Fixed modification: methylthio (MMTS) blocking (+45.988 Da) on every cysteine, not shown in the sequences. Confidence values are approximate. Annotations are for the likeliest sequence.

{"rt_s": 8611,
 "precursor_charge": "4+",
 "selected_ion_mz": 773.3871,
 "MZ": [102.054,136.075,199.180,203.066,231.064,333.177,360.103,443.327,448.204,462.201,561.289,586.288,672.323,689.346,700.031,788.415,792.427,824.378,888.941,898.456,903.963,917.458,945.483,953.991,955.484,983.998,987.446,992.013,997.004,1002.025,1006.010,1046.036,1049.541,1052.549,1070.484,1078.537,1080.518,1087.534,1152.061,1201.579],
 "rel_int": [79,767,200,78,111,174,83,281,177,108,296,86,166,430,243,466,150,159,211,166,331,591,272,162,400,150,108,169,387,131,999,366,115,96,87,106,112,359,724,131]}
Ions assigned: imm(E) at 102.054; imm(Y) at 136.075; a2 at 203.066; b2 at 231.064; y3 at 333.177; b3 at 360.103; y4 at 448.204; y5 at 561.289; y6-NH3 at 672.323; y6 at 689.346; y7 at 788.415; b13²⁺ at 792.427; b7 at 824.378; y15²⁺ at 888.941; b15²⁺ at 898.456; y8 at 917.458; y16²⁺ at 945.483; b16²⁺ at 955.484; b8 at 987.446; b17-H2O²⁺ at 997.004; y17²⁺ at 1002.025; b17²⁺ at 1006.010; y18²⁺ at 1052.549; b9-H2O at 1070.484; b18-H2O²⁺ at 1078.537; y9 at 1080.518; b18²⁺ at 1087.534; b19²⁺ at 1152.061; b10 at 1201.579
Match: DDELTHLYTLILRPDNTYEVQIDGEK (99%)
Modified residues: none | Formula: C136H212N34O48 | Matched intensity: 78% | Cleavages seen: 17 of 25 | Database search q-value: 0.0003 | Protein's organism: Heligmosomoides polygyrus

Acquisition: Sample source (organism): Heligmosomoides polygyrus bakeri. Sample conditions: material: excretory-secretory products; time: L4 stage (6 days post infection). Digestion enzyme: trypsin. Instrument: LTQ Orbitrap Elite.